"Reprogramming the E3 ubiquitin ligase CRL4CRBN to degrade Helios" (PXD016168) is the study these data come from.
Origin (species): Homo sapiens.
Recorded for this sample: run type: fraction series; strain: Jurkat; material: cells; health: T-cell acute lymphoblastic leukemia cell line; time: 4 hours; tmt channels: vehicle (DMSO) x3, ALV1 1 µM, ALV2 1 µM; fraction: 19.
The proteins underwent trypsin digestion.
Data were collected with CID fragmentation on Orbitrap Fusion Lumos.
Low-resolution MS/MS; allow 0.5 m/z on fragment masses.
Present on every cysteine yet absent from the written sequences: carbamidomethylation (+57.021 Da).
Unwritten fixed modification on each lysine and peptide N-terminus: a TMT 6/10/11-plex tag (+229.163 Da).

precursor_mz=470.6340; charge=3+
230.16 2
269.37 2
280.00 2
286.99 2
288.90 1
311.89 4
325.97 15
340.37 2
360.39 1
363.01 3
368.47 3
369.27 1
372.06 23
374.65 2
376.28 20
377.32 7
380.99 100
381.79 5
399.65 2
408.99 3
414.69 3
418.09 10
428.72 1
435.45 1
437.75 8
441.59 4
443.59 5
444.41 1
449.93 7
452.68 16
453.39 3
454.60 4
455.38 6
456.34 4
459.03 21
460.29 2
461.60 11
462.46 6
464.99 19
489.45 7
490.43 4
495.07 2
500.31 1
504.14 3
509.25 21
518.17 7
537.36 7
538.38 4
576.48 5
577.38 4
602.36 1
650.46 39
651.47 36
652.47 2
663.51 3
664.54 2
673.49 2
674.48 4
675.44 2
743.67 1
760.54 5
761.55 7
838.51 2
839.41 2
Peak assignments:
| m/z | ion |
|---|---|
| 325.97 | b4++ |
| 372.06 | y5-H2O++ |
| 376.28 | y1+ |
| 377.32 | y1+ 13C |
| 380.99 | y5++ |
| 418.09 | b6++ |
| 461.60 | b7++ |
| 464.99 | prec-H2O+++ |
| 489.45 | y2+ |
| 537.36 | b3+ |
| 576.48 | y3+ |
| 650.46 | b4+ |
| 663.51 | y4+ |
| 760.54 | y5+ |
Best candidate: HGLLPSSLK
Conf.: almost certain
PTMs: only the fixed ones | Share of listed intensity explained: 54% | Backbone bonds with an ion: 6 of 8 | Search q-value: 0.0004 | Order not fixed by the main ion series: H1-L3